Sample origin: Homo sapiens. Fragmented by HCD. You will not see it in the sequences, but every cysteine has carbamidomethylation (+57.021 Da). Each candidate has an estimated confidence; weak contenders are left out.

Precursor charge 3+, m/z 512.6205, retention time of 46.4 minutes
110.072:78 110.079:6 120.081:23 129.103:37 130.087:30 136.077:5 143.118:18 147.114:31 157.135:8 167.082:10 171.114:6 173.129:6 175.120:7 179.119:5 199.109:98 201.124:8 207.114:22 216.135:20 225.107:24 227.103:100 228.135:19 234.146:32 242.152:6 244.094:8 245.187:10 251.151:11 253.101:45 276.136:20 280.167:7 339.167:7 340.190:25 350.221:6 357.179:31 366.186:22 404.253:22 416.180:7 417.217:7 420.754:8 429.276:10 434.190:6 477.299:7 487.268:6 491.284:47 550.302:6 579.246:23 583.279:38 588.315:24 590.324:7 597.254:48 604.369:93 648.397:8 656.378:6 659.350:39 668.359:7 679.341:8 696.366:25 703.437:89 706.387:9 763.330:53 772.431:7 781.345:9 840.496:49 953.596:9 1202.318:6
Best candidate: PELNEIHVLSGLSK 0.99
PTMs: none
Precursor error: +2.7 ppm
Protein match: Muskelin (MKLN1, Q9UL63)
Residues: 522-535
Order taken from the database: P1-E2, N4-E5, G11-L12
Ions assigned: {"y1": 147.114, "y2": 234.146, "y4": 404.253, "y5": 491.284, "y6": 604.369, "y7": 703.437, "y8": 840.496, "y8^2": 420.754, "y9": 953.596, "y9^2": 477.299, "b2": 227.103, "b3": 340.190, "b5": 583.279, "b6": 696.366, "b7^2": 417.217, "y1-H2O": 129.103, "y1-NH3": 130.087, "y2-H2O": 216.135, "y11-NH3^2": 590.324, "b6-NH3": 679.341, "a2": 199.109, "int. GL-CO": 143.118, "int. GL": 171.114, "int. LS-CO": 173.129, "int. LS": 201.124, "int. LN": 228.135, "int. NE": 244.094, "int. IH": 251.151, "int. ELN-H2O": 339.167, "int. IHV": 350.221, "int. ELN": 357.179, "imm. H": 110.072}